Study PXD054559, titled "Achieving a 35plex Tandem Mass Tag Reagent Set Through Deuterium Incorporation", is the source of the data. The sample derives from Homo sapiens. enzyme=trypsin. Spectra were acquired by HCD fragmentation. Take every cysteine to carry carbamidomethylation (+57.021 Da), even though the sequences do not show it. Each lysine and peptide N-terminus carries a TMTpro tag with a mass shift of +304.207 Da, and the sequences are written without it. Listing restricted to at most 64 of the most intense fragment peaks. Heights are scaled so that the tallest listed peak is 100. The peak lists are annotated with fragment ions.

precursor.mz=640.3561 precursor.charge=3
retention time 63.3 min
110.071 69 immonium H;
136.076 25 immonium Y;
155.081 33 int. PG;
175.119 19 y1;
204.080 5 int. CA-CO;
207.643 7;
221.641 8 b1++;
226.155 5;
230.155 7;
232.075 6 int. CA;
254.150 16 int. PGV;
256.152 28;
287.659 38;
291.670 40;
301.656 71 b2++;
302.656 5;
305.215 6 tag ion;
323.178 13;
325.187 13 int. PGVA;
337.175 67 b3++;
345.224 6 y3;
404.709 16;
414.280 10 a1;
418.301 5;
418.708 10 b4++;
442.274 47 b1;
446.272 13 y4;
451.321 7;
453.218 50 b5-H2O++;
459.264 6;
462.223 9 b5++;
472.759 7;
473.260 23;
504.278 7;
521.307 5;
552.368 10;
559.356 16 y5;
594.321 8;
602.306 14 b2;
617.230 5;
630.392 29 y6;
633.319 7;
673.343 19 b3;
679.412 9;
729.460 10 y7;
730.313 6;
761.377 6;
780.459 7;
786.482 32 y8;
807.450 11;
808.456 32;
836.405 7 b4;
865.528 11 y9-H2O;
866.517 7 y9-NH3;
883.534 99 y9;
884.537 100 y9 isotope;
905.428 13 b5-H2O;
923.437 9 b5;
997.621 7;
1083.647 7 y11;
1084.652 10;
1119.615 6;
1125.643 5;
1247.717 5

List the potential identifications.
HCAYSLPGVALTLGR - high, 99%

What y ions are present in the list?
y1, y3, y4, y5, y6, y7, y8, y9 and y11.

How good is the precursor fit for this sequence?
Against the calculated m/z of 640.3546, the error is +2.4 ppm.

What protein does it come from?
Serine/threonine-protein phosphatase 4 regulatory subunit 1 (PPP4R1, Q8TF05), residues 644 to 658.